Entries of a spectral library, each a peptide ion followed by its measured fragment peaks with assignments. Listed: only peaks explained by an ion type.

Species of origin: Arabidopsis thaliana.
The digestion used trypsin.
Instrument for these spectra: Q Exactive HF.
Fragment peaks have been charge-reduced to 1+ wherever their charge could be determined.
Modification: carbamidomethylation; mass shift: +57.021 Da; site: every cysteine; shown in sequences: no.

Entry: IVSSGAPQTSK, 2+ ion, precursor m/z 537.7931
84.081 6 K-NH3 immonium
86.097 54 L/I immonium
129.103 12 y1-H2O
130.087 1 y1-NH3
147.113 7 y1
175.071 1 int. SS
185.165 100 a2
187.107 2 int. VS
213.159 46 b2
226.117 4 int. PQ
300.192 4 b3
303.129 2 int. SSGA
335.192 2 y3
414.198 1 int. PQTS
472.242 2 y10-H2O++
481.248 2 y10++
560.303 32 y5
688.365 11 y7
775.394 15 y8
844.419 2 y9-H2O
862.426 94 y9
961.485 8 y10
Confidence: 99%

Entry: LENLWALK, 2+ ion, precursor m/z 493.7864
84.045 2 E-H2O immonium
84.081 4 K-NH3 immonium
86.097 100 L/I immonium
87.056 3 N immonium
102.055 6 E immonium
129.102 8 y1-H2O
130.086 5 y1-NH3
147.113 11 y1
159.092 10 W immonium
185.128 1 int. AL
200.139 2 int. NL-CO
215.139 41 a2
228.134 2 int. NL
243.134 18 b2
260.197 6 y2
272.175 13 int. LW-CO
300.170 9 int. LW
331.235 9 y3
357.178 8 b3
371.208 3 int. LWA
414.215 5 int. NLW
485.251 6 int. NLWA
517.314 11 y4
744.441 30 y6
873.481 15 y7
Confidence: 99%

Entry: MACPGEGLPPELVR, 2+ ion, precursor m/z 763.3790
133.043 37 C(cam) immonium
155.081 3 int. PG
175.091 4 a2
175.119 7 y1
185.165 4 int. LV-CO
203.085 6 b2
213.159 3 int. LV
232.074 2 int. AC
284.123 7 int. PGE
315.111 3 int. CPG
335.120 6 a3
341.144 5 int. PGEG
363.115 31 b3
387.270 3 y3
444.152 4 int. CPGE
454.228 12 int. PGEGL
613.370 4 y5
646.232 2 b6
710.421 83 y6
788.341 2 a8
816.335 4 b8
880.526 27 y8
1009.569 4 y9
1066.592 8 y10
1163.642 100 y11
1305.661 9 y12-H2O
1323.671 17 y12
Confidence: 99%